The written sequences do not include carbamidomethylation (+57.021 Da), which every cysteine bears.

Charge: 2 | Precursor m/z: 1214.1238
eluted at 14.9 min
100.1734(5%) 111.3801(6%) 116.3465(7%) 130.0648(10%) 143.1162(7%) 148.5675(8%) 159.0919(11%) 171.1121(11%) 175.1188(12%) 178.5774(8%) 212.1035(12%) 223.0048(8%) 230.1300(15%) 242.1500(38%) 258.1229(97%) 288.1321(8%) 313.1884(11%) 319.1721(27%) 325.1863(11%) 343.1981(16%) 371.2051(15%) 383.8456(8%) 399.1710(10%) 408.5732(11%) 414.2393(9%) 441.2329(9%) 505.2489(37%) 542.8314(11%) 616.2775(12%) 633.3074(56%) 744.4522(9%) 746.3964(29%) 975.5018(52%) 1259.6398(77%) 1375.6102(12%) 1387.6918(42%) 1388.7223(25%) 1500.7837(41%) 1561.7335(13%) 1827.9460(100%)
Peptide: WALQTPTELQGNITQIQWGSR (prob. 99%)
PTMs: none | Formula: C108H167N31O33 | Monoisotopic mass: 2426.2343 Da | Measured neutral mass: 2426.233 Da
Fragment matches: imm. W = 159.0919; y1 = 175.1188; a2 = 230.1300; int. LQ = 242.1500; b2 = 258.1229; int. ALQ = 313.1884; y3 = 319.1721; int. LQT-H2O = 325.1863; int. LQT = 343.1981; b3 = 371.2051; int. PTEL = 441.2329; y4 = 505.2489; y5-NH3 = 616.2775; y5 = 633.3074; y6 = 746.3964; y8 = 975.5018; y11 = 1259.6398; y12 = 1387.6918; y13 = 1500.7837; y16 = 1827.9460

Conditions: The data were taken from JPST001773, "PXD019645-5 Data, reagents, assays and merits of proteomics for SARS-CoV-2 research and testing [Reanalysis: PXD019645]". Digest: trypsin. Which instrument? Orbitrap Fusion Lumos.